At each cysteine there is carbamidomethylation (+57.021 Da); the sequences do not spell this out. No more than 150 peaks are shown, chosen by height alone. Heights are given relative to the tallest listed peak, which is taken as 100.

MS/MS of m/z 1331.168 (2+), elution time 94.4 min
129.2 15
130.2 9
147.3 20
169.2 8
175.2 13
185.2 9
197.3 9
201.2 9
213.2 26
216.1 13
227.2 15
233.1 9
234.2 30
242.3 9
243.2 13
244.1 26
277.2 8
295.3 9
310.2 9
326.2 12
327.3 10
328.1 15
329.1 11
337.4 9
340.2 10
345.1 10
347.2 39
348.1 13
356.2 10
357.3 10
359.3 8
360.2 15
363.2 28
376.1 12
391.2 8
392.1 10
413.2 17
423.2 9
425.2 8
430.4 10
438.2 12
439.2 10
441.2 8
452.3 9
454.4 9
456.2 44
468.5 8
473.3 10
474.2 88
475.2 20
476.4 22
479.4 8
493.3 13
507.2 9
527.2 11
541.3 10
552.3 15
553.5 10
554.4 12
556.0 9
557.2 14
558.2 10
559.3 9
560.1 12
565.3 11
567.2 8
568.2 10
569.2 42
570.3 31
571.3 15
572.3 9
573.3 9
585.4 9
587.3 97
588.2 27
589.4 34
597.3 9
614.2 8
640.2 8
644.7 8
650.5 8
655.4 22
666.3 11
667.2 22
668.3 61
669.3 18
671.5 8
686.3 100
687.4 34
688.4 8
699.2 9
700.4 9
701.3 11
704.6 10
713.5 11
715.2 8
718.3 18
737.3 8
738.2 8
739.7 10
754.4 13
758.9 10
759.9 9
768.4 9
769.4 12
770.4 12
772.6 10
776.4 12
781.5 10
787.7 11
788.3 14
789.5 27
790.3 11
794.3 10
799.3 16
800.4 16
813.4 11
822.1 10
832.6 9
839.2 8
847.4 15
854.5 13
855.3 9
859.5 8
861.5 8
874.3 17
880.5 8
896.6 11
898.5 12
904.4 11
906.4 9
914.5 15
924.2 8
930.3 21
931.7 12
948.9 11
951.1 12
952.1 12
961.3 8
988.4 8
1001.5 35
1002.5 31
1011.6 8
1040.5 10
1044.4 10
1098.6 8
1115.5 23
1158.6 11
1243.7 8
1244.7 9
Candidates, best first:
1. [Carbamyl]-TSDQLVLDFINEKNPDAELELSK (70%)
2. [Carbamyl]-TSDQLVLDFINEKNPDAELLESK (10%)
The order of two neighbouring residues is in doubt.
Fragment annotation for the leading candidate:
147.3 y1
234.2 y2
476.4 y4
589.4 y5
789.5 y7
1001.5 y9
1115.5 y10
1243.7 y11
475.2 b4
216.1 y2-H2O
898.5 b8-NH3
1044.4 b9-H2O
347.2 b3 or y3
790.3 y7 M+1

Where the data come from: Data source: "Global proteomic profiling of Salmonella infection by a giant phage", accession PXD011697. The biological source of the sample is Salmonella phage SPN3US. Experimental condition: material: cells; medium: M9CA medium with glucose. The digestion used trypsin. Acquisition instrument: Orbitrap Fusion Lumos. The fragment scans are low resolution (about ±0.5 m/z).